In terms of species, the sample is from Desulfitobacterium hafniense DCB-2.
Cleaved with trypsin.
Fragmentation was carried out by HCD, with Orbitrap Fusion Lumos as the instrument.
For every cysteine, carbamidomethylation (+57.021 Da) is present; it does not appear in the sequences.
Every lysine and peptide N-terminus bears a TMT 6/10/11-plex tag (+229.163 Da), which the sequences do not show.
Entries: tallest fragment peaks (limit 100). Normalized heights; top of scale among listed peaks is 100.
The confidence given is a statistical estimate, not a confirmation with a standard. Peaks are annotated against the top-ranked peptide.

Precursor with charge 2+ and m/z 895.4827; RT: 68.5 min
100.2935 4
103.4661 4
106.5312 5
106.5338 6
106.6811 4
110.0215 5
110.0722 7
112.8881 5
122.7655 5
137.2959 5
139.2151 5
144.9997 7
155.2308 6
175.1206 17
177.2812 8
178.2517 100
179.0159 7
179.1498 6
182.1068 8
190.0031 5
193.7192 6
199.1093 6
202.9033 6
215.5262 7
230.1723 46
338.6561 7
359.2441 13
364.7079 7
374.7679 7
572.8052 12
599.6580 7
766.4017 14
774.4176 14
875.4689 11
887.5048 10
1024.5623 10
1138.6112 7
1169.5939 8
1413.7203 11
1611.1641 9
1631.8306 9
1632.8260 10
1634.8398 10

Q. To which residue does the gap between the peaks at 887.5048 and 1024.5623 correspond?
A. Between the peaks lies a gap of 137.0575, matching histidine (H), for which the residue mass is 137.0589.

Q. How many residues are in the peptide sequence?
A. Number of residues: 15.

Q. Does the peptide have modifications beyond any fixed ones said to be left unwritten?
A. Modifications to report: none.

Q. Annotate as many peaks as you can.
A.
230.1723 intact tag
175.1206 y1
766.4017 b5
774.4176 y8
359.2441 y3
572.8052 b9^2
1413.7203 y14
1024.5623 y10
887.5048 y9
1138.6112 y11
110.0722 immonium H

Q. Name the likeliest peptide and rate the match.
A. FSSTNHLGATGEALR
Probability: 0.99

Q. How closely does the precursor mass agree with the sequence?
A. The expected m/z is 895.4734, making the error +10.4 ppm.

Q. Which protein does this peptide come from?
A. Flavocytochrome c (Dhaf_3768, B8FRM4), residues 268 to 282.

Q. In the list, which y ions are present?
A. y1, y3, y8, y9, y10, y11 and y14.